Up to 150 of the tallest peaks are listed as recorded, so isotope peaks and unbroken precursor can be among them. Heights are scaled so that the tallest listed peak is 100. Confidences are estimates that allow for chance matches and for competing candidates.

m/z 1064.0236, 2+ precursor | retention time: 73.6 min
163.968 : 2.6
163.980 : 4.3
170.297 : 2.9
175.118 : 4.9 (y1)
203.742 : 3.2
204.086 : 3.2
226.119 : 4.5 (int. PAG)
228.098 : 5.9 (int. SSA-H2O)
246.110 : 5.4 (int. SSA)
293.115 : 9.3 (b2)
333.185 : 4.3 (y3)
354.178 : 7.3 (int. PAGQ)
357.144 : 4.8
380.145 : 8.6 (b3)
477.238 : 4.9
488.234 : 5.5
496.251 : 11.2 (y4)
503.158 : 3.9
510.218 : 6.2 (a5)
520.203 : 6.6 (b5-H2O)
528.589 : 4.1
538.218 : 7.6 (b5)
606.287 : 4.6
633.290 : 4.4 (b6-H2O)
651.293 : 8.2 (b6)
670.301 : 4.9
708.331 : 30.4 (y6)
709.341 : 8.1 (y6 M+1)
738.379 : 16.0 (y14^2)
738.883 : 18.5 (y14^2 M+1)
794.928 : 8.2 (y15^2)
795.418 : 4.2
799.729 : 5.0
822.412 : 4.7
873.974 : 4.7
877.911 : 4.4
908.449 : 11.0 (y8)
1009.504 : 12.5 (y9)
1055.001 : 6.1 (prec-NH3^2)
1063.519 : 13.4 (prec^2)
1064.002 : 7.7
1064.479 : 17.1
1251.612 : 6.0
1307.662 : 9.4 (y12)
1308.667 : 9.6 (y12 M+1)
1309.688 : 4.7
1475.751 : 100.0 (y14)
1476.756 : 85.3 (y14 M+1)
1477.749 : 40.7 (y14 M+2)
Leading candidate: YESSALPAGQLTSLPDYASR at M+1
Posterior probability: 0.90
Also possible: none close
PTMs: none | Elemental formula: C93H144N24O33 | Explained intensity: 81% | From protein: Heat shock protein 75 kDa, mitochondrial (Trap1, Q9CQN1) | Protein positions: 472-491

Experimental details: Sample from Mus musculus. Experimental condition: material: brain tryptic digest; dose: 100 ng peptide injected. Proteolysis: trypsin. Spectra were acquired by HCD fragmentation; the instrument was Q Exactive.